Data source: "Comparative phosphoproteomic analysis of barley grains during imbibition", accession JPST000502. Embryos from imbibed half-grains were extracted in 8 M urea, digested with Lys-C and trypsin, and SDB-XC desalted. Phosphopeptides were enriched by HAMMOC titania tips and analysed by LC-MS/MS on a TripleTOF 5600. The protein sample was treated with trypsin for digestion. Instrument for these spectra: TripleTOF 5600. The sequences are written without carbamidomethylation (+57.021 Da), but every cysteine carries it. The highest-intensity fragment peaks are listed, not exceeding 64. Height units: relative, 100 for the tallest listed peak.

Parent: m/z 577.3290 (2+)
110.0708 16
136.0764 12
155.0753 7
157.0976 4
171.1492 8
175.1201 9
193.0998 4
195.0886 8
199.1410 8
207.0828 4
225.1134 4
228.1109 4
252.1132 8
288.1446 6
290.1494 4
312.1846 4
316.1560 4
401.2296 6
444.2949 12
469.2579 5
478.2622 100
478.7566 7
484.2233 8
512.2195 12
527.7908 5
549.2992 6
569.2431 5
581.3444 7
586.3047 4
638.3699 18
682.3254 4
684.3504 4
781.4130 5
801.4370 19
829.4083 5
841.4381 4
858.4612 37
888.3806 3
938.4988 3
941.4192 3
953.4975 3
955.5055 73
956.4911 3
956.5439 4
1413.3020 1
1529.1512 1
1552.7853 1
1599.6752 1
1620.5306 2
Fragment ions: 110.0708 imm(H); 136.0764 imm(Y); 157.0976 internal GV; 171.1492 a2; 175.1201 y1; 195.0886 internal GH; 199.1410 b2; 401.2296 y7^2; 444.2949 y4; 478.2622 y9^2; 527.7908 y10^2; 569.2431 internal PGYGHG; 581.3444 y5; 638.3699 y6; 801.4370 y7; 841.4381 y8-NH3; 858.4612 y8; 938.4988 y9-NH3; 955.5055 y9
Hits:
* VVPGYGHGVLR: 99%
Elemental formula: C53H84N16O13
Error: +2.7 ppm
Intensity explained: 73%
Cleavages seen: 8 of 10
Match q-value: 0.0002
Residues whose order the peaks leave open: G8-L10